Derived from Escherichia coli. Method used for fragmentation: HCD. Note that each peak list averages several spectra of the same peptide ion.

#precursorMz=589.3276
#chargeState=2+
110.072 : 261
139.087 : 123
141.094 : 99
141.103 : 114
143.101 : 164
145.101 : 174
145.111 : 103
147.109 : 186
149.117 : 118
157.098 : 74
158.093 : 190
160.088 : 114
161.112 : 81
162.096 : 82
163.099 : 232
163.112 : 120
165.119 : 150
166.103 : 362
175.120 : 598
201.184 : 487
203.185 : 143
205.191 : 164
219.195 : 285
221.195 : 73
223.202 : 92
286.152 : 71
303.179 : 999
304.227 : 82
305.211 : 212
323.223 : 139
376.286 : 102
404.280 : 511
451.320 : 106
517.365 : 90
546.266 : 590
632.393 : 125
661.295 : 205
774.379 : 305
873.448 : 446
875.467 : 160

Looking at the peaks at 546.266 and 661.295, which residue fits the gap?
Measured gap 115.029 versus residue mass 115.027: a match to aspartate (D).

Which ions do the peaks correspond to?
303.179	y3+
175.120	y1+
546.266	y6+
404.280	b1+
774.379	y8+
305.211	whole tag
661.295	y7+
158.093	y1-NH3+
632.393	b3+
376.286	a1+
517.365	b2+
286.152	y3-NH3+

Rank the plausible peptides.
[iTRAQ8plex]-VIDGADGAR
Estimated confidence: secure, 99%

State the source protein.
Dihydrolipoyllysine-residue acetyltransferase component of pyruvate dehydrogenase complex (aceF, P06959), residues 605 to 613.

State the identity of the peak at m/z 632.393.
The m/z 632.393 peak is b3+, meaning the first 3 residues (VID), charge 1+.